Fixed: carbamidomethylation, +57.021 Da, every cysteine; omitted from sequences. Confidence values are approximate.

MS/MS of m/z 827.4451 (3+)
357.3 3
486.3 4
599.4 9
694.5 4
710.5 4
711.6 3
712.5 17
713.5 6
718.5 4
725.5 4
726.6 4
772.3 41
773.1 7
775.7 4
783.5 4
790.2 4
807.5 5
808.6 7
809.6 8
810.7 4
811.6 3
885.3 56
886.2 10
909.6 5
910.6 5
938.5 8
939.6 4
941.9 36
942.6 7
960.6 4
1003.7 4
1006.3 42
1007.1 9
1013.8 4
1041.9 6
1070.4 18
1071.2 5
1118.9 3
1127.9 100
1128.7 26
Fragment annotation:
718.5	y(6)
960.6	y(8) +NK
772.3	y(14)++
885.3	y(16)++ +LI
941.9	y(17)++ +L
1006.3	y(18)++ +E
1041.9	y(19)++ +A
1070.4	y(20)++ +G
1127.9	y(21)++ +D
599.4	b(6)
712.5	b(7) +L
938.5	b(9) +LI
694.5	b(7)-H2O
713.5	b(7) 13C
Sequence: IIDGAELLIPMAGLINKDDELAR (good)
PTMs: none
Error: -8.9 ppm
Backbone bonds with an ion: 9 of 22
Observed mass: 2479.313 Da
Residues the ladder does not order: P10-I15, N16-K17, D18-R23

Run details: The peptides result from digestion with trypsin. Which instrument? LTQ Orbitrap Velos. The fragment scans are low resolution (about ±0.5 m/z).